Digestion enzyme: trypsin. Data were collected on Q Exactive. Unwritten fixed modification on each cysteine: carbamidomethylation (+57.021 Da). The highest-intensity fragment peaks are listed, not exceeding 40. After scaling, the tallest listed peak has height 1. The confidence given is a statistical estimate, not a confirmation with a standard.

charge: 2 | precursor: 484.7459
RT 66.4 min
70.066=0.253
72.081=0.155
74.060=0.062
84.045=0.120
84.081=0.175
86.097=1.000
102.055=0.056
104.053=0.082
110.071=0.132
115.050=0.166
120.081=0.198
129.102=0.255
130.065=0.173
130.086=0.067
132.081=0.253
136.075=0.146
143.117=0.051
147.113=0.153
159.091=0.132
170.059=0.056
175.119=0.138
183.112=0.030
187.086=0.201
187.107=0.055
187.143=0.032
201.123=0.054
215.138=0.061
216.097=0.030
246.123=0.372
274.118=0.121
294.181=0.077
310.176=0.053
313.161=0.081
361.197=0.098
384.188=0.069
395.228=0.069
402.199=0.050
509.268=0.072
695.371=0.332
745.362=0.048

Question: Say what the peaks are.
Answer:
147.113 y1 +K
294.181 y2 +F
395.228 y3 +T
509.268 y4 +N
695.371 y6 +SV
274.118 b2 +SW
129.102 y1-H2O
130.086 y1-NH3
246.123 a2
402.199 int(SVNT)
72.081 imm(V)
74.060 imm(T)
84.081 imm(K-NH3)
120.081 imm(F)
159.091 imm(W)

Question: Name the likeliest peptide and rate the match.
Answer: SWSVNTFK
Probability correct: 0.99

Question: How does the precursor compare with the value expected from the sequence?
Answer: m/z calculated: 484.7454. Resulting error: +0.9 ppm.